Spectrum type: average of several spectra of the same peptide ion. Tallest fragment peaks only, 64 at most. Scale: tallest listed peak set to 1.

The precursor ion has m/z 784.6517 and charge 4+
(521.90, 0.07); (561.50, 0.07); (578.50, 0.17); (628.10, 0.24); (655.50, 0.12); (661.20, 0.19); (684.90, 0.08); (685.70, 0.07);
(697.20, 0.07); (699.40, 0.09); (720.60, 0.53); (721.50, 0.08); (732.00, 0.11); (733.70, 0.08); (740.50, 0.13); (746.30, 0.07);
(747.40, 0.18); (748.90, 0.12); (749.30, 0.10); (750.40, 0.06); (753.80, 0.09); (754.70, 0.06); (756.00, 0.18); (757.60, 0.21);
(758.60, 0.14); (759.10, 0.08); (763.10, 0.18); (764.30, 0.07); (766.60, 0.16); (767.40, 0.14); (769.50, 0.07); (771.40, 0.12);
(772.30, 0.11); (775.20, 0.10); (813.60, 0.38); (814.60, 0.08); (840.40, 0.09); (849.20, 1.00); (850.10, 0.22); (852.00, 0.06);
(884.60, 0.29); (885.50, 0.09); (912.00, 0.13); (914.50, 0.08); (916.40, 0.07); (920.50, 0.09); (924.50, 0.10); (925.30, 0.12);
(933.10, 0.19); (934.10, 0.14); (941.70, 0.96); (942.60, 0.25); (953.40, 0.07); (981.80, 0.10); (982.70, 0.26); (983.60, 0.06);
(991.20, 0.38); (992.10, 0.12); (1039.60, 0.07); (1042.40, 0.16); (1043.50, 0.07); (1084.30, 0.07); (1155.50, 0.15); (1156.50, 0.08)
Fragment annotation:
m/z 849.20: y17(2+)
m/z 941.70: y19(2+)
m/z 720.60: b14(2+)
m/z 991.20: y20(2+)
m/z 813.60: y16(2+)
m/z 884.60: y18(2+)
m/z 756.00: b15(2+)
m/z 578.50: b11(2+)
m/z 1042.40: b10
m/z 1155.50: b11
m/z 699.40: y14(2+)
m/z 1156.50: b11 M+1
m/z 684.90: b13(2+)
m/z 1084.30: y11
m/z 1043.50: b10 M+1
m/z 521.90: b10(2+)
Candidate: GDITKLEVDAIVNAANNSLLGGGGVDGC[Carbamidomethyl]IHR, 0.90
Molecular formula: C131H219N41O46S
Calculated mass: 3134.5779 Da
Explained intensity: 45%
Bonds covered: 8 of 30
Order taken from the database: G1-A10, S18-L20, G21-R31

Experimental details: This sample is of Rattus norvegicus origin. Fragmentation technique: CID. Fragment tolerance: 0.5 m/z.